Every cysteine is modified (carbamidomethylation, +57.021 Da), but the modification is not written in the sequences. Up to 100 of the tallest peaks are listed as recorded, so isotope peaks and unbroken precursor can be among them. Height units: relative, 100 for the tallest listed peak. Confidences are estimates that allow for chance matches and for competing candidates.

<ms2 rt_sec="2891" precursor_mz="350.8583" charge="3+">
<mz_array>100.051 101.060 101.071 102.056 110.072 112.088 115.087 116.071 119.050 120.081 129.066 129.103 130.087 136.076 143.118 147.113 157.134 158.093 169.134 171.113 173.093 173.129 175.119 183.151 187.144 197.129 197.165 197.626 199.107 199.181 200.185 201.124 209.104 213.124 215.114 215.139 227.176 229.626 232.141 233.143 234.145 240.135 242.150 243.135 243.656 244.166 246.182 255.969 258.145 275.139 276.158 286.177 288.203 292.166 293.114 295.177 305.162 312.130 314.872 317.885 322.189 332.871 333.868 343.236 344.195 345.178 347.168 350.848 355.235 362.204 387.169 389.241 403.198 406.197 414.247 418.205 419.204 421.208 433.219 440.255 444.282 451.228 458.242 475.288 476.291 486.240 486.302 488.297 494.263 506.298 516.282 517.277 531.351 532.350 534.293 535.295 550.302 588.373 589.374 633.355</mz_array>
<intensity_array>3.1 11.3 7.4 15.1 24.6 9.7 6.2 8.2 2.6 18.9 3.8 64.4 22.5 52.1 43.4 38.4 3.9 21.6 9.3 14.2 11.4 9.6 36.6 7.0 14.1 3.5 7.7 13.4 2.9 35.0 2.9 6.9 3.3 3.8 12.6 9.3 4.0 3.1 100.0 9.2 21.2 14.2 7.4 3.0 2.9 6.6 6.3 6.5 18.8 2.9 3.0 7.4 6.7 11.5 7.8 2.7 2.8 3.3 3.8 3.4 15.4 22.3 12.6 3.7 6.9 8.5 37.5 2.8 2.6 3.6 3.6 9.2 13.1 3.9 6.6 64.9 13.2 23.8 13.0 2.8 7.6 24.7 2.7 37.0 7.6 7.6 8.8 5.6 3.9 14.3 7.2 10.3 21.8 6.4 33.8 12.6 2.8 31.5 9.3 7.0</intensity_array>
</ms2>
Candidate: KYEIVADGR
Estimated confidence: 99%
Modified residues: none
Calculated monoisotopic mass: 1049.5506 Da
Bonds covered: 7 of 8
Explained peaks: 102.06 imm E | 112.09 imm R-NH3 | 136.08 imm Y | 158.09 y1-NH3 | 175.12 y1 | 215.11 y2-NH3 | 232.14 y2 | 233.14 y2 M+1 | 275.14 b2-NH3 | 292.17 b2 | 347.17 y3 | 403.20 b3-H2O | 406.20 internal-YEI | 418.21 y4 | 421.21 b3 | 506.30 a4 | 516.28 b4-H2O | 517.28 y5 | 534.29 b4 | 535.30 b4 M+1

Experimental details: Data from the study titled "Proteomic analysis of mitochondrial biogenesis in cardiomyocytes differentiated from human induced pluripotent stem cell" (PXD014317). Species listed for the study: Homo sapiens and Mus musculus. The sample: material: iPSC-derived cardiomyocytes; time: day 39 of differentiation; extract: mitochondria-enriched protein extract. The digesting enzyme was trypsin. Data were collected on Q Exactive.